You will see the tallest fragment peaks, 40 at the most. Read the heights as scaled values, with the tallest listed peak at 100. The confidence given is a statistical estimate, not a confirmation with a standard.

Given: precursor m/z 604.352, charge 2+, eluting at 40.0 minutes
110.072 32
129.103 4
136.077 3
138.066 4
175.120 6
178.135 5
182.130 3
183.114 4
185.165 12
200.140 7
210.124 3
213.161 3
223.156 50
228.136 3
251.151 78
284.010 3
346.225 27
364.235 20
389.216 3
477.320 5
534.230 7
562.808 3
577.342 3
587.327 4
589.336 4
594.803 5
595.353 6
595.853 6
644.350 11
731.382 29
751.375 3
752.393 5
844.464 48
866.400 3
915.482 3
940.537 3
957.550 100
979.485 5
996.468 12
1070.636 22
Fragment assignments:
- y1 +R, 175.120
- y5, 587.327
- y6 +G, 644.350
- y7 +S, 731.382
- y8 +L, 844.464
- y9 +I, 957.550
- y10 +L, 1070.636
- b2 +HL, 251.151
- b3 +I, 364.235
- b4 +L, 477.320
- b3-H2O, 346.225
- a2, 223.156
- H immonium, 110.072
Best match: HLILSGNQLGR (prob. 0.99)
Modifications: none | Calculated mass: 1206.6833 Da | Matched intensity: 78% | Protein match: Leucine-rich repeat and fibronectin type-III domain-containing protein 4 (LRFN4, Q6PJG9) | Residues: 124-134 | Observed mass: 1206.689 Da | Residues the ladder does not order: N7-G10

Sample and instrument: Sample organism: Homo sapiens. Precursors were fragmented using HCD.